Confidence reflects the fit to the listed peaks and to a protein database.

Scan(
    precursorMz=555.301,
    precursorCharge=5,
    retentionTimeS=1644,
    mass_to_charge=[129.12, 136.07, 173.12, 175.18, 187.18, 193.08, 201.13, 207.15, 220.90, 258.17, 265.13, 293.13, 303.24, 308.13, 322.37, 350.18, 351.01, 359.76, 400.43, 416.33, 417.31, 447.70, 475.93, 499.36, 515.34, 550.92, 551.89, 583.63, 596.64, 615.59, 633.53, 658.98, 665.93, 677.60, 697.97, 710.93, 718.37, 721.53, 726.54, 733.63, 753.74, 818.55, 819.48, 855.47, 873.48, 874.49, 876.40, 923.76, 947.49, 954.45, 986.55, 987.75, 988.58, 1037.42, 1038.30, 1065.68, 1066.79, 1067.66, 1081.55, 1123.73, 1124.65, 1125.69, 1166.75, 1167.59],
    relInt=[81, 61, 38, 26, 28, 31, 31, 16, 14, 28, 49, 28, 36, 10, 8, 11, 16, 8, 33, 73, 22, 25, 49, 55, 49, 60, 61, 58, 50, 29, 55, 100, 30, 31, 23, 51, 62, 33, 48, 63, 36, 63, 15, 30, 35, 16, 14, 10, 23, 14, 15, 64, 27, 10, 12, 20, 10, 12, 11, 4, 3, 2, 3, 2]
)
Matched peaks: 175.18: y1, 193.08: b3++, 201.13: a2, 303.24: y2, 308.13: b5++, 322.37: y5++, 351.01: y6++, 400.43: y7++, 416.33: y3, 417.31: y3 iso1, 515.34: y4, 550.92: y14+++, 551.89: prec-H2O^5, 596.64: y15+++, 658.98: b16+++, 710.93: b18+++, 753.74: b19+++ or y19+++, 855.47: b7-H2O, 873.48: b7, 874.49: b7 iso1, 986.55: b8, 987.75: b16++, 1037.42: b17++, 1065.68: b18++, 1123.73: b9
Possible peptides:
  LDRETEELHHDRVTLEVGKVIQR	0.99
Molecular formula: C118H198N38O39
Calculated monoisotopic mass: 2771.4678 Da
Cleavages seen: 12 of 22

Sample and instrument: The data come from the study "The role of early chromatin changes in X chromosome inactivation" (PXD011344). The sample was sourced from Mus musculus. Sample details: strain: TX1072 female embryonic stem cell line or derived clone; material: embryonic stem cell nuclear extract; extract: anti-FLAG immunoprecipitation, on-bead digest. Proteolysis was carried out with trypsin. The peptide ions were fragmented by HCD; the mass spectrometer was Orbitrap Fusion. Fragment masses are of low resolution, good to about 0.5 m/z.